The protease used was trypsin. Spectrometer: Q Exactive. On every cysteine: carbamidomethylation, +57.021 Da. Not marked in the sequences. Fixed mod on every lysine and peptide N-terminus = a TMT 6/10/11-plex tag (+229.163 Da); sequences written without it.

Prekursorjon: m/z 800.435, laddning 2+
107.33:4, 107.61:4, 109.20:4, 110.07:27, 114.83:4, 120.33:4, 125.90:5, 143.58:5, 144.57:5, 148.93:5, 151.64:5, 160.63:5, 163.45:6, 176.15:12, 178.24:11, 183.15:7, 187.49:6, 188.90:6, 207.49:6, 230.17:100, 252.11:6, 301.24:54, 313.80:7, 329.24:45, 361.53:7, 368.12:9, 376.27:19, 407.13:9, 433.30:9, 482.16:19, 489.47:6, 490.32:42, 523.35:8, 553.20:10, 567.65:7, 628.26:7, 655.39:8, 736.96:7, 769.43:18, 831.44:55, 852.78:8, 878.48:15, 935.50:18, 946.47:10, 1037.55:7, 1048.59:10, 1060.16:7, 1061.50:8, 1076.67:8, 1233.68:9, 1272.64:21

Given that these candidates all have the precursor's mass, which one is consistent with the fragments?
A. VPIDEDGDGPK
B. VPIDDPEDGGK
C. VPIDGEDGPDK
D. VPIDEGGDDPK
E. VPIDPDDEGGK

Which one? B, VPIDDPEDGGK. Matched ions (b and y): 4 for A, 8 for B, 4 for C, 4 for D and 6 for E.

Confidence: almost certain
Annotated peaks:
  230.17 whole tag
  831.44 y6
  301.24 a1
  329.24 b1
  490.32 y3
  376.27 y1
  769.43 b5
  946.47 y7
  433.30 y2
  1061.50 y8